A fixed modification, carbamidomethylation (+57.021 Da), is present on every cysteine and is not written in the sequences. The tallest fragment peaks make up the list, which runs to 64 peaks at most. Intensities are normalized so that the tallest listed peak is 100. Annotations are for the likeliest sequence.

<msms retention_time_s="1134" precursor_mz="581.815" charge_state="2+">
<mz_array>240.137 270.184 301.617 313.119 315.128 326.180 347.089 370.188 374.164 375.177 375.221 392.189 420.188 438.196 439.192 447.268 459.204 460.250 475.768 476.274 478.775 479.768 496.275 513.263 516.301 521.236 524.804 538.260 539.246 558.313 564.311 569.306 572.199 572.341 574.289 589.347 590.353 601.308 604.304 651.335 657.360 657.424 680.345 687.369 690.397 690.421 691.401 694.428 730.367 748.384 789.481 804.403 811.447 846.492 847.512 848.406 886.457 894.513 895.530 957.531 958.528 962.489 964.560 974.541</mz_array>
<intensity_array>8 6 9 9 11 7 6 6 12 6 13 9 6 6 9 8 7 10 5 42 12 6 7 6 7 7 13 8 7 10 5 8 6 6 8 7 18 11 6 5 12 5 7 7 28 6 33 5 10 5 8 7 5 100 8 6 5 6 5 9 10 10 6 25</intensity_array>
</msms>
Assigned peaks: y8 (846.49); y4 (476.27); y6 (690.40); y9 (974.54); y3 (375.22); b4 (374.16); y9-H2O^2 (478.78); y9-NH3 M+1 (958.53); y9-NH3 (957.53); b6 (574.29); y7 (789.48); y5 (589.35); b7 (687.37)
Candidate: STQGVTLTDLK (0.99)
Mods: none | Calculated mass: 1161.6241 Da | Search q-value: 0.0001 | Observed mass: 1161.615 Da

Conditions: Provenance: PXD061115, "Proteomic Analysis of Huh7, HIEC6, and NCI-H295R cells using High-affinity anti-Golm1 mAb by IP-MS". Taxon: Homo sapiens. Experimental condition: strain: NCI-H295R; treatment: control IgG pull-down; extract: immunoprecipitation. Protease: trypsin. The data come from Bruker Daltonics timsTOF series.